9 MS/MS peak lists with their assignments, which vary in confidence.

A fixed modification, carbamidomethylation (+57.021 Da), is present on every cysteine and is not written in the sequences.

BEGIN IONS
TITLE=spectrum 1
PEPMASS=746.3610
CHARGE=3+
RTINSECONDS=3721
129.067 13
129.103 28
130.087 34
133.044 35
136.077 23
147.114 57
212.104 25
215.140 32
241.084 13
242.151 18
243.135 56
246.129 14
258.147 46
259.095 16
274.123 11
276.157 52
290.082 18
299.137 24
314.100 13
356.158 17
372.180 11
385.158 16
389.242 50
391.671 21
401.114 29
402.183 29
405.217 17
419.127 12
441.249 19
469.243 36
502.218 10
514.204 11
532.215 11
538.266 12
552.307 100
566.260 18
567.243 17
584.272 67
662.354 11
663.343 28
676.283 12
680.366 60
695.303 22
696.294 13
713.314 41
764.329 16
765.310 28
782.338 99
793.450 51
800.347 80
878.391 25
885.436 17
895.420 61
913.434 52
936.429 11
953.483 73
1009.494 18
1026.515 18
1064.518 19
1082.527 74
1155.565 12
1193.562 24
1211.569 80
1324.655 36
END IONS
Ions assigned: 147.11 is y1+, 276.16 is y2+, 389.24 is y3+, 552.31 is y4+, 680.37 is y5+, 793.45 is y6+, 953.48 is y7+, 1082.53 is y8+, 1211.57 is y9+, 1324.66 is y10+, 212.10 is b2+, 299.14 is b3+, 356.16 is b4+, 469.24 is b5+, 584.27 is b6+, 713.31 is b7+, 800.35 is b8+, 913.43 is b9+, 1026.52 is b10+, 1155.57 is b11+, 129.10 is y1-H2O+, 130.09 is y1-NH3+, 258.15 is y2-H2O+, 662.35 is y5-H2O+, 663.34 is y5-NH3+, 1064.52 is y8-H2O+, 1193.56 is y9-H2O+, 566.26 is b6-H2O+, 567.24 is b6-NH3+, 695.30 is b7-H2O+, 696.29 is b7-NH3+, 782.34 is b8-H2O+, 895.42 is b9-H2O+, 1009.49 is b10-NH3+, 441.25 is a5+, 885.44 is a9+, 215.14 is int(LE-CO), 241.08 is int(EE-H2O), 242.15 is int(LQ), 243.14 is int(LE), 246.13 is int(CL-CO), 259.10 is int(EE), 274.12 is int(CL), 290.08 is int(EC), 372.18 is int(LEE), 401.11 is int(EEC-H2O), 402.18 is int(CLQ), 405.22 is int(LQY), 419.13 is int(EEC), 532.22 is int(LEEC), 133.04 is imm(C(cam)), 136.08 is imm(Y)
Sequences that fit:
  PNSGLDESILEECLQYLEK	0.99
Elemental formula: C96H153N23O36S

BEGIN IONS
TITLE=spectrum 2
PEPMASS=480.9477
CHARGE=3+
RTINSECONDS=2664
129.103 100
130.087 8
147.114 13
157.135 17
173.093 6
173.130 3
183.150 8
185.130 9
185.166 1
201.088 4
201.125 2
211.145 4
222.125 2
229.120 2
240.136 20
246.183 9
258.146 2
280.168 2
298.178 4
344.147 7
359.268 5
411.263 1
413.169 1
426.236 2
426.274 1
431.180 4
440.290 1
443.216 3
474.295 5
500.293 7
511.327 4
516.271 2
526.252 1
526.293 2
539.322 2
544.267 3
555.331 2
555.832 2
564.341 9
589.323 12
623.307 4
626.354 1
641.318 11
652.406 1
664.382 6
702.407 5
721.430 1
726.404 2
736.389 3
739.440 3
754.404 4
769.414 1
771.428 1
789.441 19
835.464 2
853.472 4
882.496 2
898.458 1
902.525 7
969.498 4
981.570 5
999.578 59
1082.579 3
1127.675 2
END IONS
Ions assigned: 147.11 is y1+, 246.18 is y2+, 359.27 is y3+, 474.30 is y4+, 589.32 is y5+, 702.41 is y6+, 789.44 is y7+, 902.53 is y8+, 999.58 is y9+, 500.29 is y9++, 1127.68 is y10+, 564.34 is y10++, 664.38 is y12++, 185.13 is b2+, 539.32 is b5+, 652.41 is b6+, 739.44 is b7+, 1082.58 is b10+, 129.10 is y1-H2O+, 130.09 is y1-NH3+, 771.43 is y7-H2O+, 981.57 is y9-H2O+, 555.33 is y10-H2O++, 555.83 is y10-NH3++, 721.43 is b7-H2O+, 157.14 is a2+, 511.33 is a5+, 173.09 is int(AE-CO), 173.13 is int(LS-CO), 183.15 is int(PL-CO), 201.09 is int(AE), 201.13 is int(LS), 211.15 is int(PL), 229.12 is int(ID), 240.14 is int(EK-H2O), 258.15 is int(EK), 280.17 is int(PLS-H2O), 298.18 is int(PLS), 344.15 is int(IDD), 411.26 is int(PLSI), 426.24 is int(AEKP), 426.27 is int(KPLS), 431.18 is int(SIDD), 443.22 is int(DDIV), 526.29 is int(PLSID), 641.32 is int(PLSIDD)
Sequences that fit:
  IAEKPLSIDDIVK	0.99
Elemental formula: C65H113N15O21

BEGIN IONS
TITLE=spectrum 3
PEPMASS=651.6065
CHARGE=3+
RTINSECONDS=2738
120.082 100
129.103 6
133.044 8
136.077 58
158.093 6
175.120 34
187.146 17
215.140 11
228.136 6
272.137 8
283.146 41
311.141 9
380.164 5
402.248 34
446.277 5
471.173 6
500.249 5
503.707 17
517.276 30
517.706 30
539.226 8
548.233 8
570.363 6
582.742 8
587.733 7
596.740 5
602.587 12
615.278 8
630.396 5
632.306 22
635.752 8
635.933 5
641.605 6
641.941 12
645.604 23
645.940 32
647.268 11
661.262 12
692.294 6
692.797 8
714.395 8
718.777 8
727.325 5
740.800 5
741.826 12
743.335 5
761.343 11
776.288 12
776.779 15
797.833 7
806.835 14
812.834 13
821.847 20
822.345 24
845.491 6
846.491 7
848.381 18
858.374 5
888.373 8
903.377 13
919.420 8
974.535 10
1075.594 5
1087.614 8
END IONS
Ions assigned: 175.12 is y1+, 402.25 is y3+, 517.28 is y4+, 632.31 is y5+, 761.34 is y6+, 848.38 is y7+, 919.42 is y8+, 635.75 is y11++, 692.29 is y12++, 741.83 is y13++, 821.85 is y14++, 548.23 is y14+++, 903.38 is y15++, 602.59 is y15+++, 311.14 is b2+, 471.17 is b3+, 158.09 is y1-NH3+, 272.14 is y2-NH3+, 500.25 is y4-NH3+, 615.28 is y5-NH3+, 743.34 is y6-H2O+, 812.83 is y14-H2O++, 283.15 is a2+, 645.60 is prec-H2O+++, 645.94 is prec-NH3+++, 228.14 is int(LN), 120.08 is imm(F), 133.04 is imm(C(cam)), 136.08 is imm(Y), 692.80 is y12++ isotope, 822.35 is y14++ isotope
Sequences that fit:
  FYCVLSPEASEDDLNR and a calcium ion in place of two protons (+37.947 Da), position not fixed by the fragments	0.90

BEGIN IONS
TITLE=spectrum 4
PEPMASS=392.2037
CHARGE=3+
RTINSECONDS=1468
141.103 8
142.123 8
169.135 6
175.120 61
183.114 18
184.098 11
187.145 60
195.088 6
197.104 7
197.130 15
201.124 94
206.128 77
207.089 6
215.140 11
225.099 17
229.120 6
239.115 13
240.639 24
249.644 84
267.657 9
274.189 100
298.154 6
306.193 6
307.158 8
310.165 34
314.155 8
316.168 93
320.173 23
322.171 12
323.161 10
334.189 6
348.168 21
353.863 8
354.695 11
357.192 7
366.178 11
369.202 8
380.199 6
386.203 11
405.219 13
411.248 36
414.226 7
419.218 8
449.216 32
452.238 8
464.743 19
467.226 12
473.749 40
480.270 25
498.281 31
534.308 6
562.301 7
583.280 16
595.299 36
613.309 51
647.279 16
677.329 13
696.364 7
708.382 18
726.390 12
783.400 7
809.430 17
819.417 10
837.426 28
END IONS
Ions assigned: 175.12 is y1+, 274.19 is y2+, 411.25 is y3+, 206.13 is y3++, 498.28 is y4+, 249.64 is y4++, 595.30 is y5+, 298.15 is y5++, 708.38 is y6+, 354.70 is y6++, 809.43 is y7+, 405.22 is y7++, 473.75 is y8++, 316.17 is y8+++, 353.86 is y9+++, 229.12 is b2+, 366.18 is b3+, 467.23 is b4+, 677.33 is b6+, 480.27 is y4-H2O+, 240.64 is y4-H2O++, 464.74 is y8-H2O++, 348.17 is b3-H2O+, 449.22 is b4-H2O+, 562.30 is b5-H2O+, 201.12 is a2+, 386.20 is prec-H2O+++, 187.15 is int(TL-CO), 197.10 is int(SH-CO), 197.13 is int(TL-H2O), 207.09 is int(SH-H2O), 215.14 is int(TL), 225.10 is int(SH), 239.12 is int(HT)
Sequences that fit:
  DLHTLD(-18.01)SHVR	0.70
  anything else	0.30

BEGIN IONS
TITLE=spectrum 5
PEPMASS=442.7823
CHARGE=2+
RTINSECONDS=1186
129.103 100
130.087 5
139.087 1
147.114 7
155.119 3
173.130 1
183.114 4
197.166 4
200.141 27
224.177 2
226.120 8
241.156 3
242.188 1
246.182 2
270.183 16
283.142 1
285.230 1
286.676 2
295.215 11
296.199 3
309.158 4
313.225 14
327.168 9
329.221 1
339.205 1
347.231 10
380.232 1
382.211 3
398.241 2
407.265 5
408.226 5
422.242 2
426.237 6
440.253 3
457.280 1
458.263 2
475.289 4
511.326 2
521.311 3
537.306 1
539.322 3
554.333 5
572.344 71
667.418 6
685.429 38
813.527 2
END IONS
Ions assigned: 147.11 is y1+, 246.18 is y2+, 347.23 is y3+, 475.29 is y4+, 572.34 is y5+, 286.68 is y5++, 685.43 is y6+, 813.53 is y7+, 407.27 is y7++, 200.14 is b2+, 313.23 is b3+, 129.10 is y1-H2O+, 130.09 is y1-NH3+, 329.22 is y3-H2O+, 457.28 is y4-H2O+, 458.26 is y4-NH3+, 554.33 is y5-H2O+, 667.42 is y6-H2O+, 183.11 is b2-NH3+, 295.22 is b3-H2O+, 296.20 is b3-NH3+, 521.31 is b5-NH3+, 285.23 is a3+, 226.12 is int(PQ), 242.19 is int(KL), 309.16 is int(PQT-H2O), 327.17 is int(PQT), 339.21 is int(LPQ), 426.24 is int(PQTV), 440.25 is int(LPQT)
Sequences that fit:
  AKLPQTVK	0.99
Elemental formula: C40H73N11O11

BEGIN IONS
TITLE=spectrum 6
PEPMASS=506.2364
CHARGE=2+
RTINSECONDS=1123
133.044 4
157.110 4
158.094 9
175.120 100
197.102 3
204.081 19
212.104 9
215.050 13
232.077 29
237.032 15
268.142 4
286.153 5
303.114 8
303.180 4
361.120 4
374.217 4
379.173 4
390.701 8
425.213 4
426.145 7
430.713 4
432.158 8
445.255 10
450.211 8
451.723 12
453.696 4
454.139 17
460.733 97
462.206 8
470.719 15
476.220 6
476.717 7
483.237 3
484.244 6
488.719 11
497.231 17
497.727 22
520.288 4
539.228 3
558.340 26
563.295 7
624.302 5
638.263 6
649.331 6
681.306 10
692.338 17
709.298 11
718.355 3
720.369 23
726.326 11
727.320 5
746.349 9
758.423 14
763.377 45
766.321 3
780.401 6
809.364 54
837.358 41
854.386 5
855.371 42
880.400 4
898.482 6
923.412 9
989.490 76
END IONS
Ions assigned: 175.12 is y1+, 303.18 is y2+, 374.22 is y3+, 445.26 is y4+, 558.34 is y5+, 780.40 is y7+, 390.70 is y7++, 470.72 is y8++, 232.08 is b2+, 303.11 is b3+, 454.14 is b4+, 638.26 is b6+, 709.30 is b7+, 837.36 is b8+, 157.11 is y1-H2O+, 158.09 is y1-NH3+, 286.15 is y2-NH3+, 692.34 is y6-NH3+, 763.38 is y7-NH3+, 923.41 is y8-NH3+, 462.21 is y8-NH3++, 204.08 is a2+, 426.15 is a4+, 681.31 is a7+, 809.36 is a8+, 497.23 is prec-H2O++, 497.73 is prec-NH3++, 133.04 is imm(C(cam))
Sequences that fit:
  ACAEIAAQR with a sodium ion in place of a proton (+21.982 Da); the site is not settled	0.90

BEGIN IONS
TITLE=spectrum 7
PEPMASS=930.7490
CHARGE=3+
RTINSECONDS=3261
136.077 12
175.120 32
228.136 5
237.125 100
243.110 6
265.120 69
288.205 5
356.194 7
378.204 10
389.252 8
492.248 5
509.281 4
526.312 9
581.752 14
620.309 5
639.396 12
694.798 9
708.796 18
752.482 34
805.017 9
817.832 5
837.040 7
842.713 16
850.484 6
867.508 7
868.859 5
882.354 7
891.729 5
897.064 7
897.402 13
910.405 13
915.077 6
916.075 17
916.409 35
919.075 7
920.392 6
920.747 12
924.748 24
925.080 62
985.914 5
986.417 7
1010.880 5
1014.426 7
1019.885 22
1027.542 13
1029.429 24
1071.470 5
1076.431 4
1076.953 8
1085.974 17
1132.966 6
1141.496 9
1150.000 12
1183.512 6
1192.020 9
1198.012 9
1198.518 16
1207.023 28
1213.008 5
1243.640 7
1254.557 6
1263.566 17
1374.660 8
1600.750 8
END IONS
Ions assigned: 175.12 is y1+, 288.21 is y2+, 389.25 is y3+, 526.31 is y4+, 639.40 is y5+, 752.48 is y6+, 867.51 is y7+, 1027.54 is y8+, 1374.66 is y11+, 920.39 is y15++, 985.91 is y16++, 1029.43 is y17++, 1085.97 is y18++, 1150.00 is y19++, 1207.02 is y20++, 805.02 is y20+++, 1263.57 is y21++, 842.71 is y21+++, 897.06 is y22+++, 265.12 is b2+, 378.20 is b3+, 492.25 is b4+, 620.31 is b5+, 509.28 is y4-NH3+, 850.48 is y7-NH3+, 1141.50 is y19-NH3++, 1198.01 is y20-H2O++, 1198.52 is y20-NH3++, 1254.56 is y21-H2O++, 237.13 is a2+, 924.75 is prec-H2O+++, 925.08 is prec-NH3+++, 228.14 is int(IN), 243.11 is int(NQ), 356.19 is int(INQ), 136.08 is imm(Y), 897.40 is y22+++ isotope, 986.42 is y16++ isotope
Sequences that fit:
  TYINQLSMNSPEMSECDILHTLR and a potassium ion in place of a proton (+37.956 Da), position not fixed by the fragments	0.90

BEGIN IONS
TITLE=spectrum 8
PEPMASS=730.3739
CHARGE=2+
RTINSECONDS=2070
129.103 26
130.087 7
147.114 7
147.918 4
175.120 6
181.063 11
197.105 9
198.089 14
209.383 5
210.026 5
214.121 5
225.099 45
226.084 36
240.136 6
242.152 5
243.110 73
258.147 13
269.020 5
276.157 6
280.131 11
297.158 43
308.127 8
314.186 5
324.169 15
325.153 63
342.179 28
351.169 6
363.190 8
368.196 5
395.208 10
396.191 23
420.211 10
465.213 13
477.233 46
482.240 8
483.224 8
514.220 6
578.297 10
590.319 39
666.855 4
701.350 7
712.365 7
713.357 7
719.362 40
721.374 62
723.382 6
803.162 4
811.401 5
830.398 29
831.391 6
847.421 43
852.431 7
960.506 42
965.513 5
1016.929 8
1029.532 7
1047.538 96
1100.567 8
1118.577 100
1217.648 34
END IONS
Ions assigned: 147.11 is y1+, 276.16 is y2+, 363.19 is y3+, 420.21 is y4+, 477.23 is y5+, 590.32 is y6+, 719.36 is y7+, 847.42 is y8+, 960.51 is y9+, 1047.54 is y10+, 1118.58 is y11+, 1217.65 is y12+, 243.11 is b2+, 342.18 is b3+, 129.10 is y1-H2O+, 130.09 is y1-NH3+, 258.15 is y2-H2O+, 701.35 is y7-H2O+, 830.40 is y8-NH3+, 1029.53 is y10-H2O+, 1100.57 is y11-H2O+, 225.10 is b2-H2O+, 226.08 is b2-NH3+, 324.17 is b3-H2O+, 325.15 is b3-NH3+, 395.21 is b4-H2O+, 396.19 is b4-NH3+, 482.24 is b5-H2O+, 483.22 is b5-NH3+, 723.38 is b7-H2O+, 852.43 is b8-H2O+, 965.51 is b9-H2O+, 314.19 is a3+, 721.37 is prec-H2O++, 214.12 is int(NV), 242.15 is int(LQ)
Sequences that fit:
  QNVASLQELGGSEK	0.99
Elemental formula: C60H102N18O24

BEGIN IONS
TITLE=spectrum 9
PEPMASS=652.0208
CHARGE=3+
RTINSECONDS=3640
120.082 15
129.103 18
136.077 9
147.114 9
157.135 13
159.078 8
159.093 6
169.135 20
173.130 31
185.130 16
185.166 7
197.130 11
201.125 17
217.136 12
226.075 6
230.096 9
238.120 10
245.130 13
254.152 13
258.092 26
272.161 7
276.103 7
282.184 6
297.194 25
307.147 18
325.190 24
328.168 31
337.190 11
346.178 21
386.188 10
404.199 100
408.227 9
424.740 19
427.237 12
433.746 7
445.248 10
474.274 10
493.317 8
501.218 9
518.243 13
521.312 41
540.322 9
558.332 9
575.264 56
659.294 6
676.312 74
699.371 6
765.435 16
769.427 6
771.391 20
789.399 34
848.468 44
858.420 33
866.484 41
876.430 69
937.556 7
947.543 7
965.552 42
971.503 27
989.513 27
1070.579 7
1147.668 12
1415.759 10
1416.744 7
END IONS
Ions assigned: no ion series assigned
Sequences that fit: no confident match

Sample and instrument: Cleaved with trypsin. Fragmentation was carried out by HCD, with Orbitrap Exploris 480 as the instrument.